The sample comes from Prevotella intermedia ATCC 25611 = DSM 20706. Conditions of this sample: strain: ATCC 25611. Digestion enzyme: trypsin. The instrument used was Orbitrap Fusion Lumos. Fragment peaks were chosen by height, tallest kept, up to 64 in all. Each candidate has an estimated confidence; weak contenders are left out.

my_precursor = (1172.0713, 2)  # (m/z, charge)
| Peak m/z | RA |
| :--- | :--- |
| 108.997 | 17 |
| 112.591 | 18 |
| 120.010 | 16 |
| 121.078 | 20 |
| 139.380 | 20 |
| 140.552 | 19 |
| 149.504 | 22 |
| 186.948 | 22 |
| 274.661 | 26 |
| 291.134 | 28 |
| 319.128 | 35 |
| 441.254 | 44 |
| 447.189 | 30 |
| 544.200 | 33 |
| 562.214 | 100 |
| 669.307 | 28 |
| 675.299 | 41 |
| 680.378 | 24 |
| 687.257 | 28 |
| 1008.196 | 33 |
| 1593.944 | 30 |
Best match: [+26.0157]-EYQDILSDYGTPAEVSAALFK [40%]
Fragment matches:
562.214  b4
675.299  b5
319.128  b2
544.200  b4-H2O
447.189  b3
291.134  a2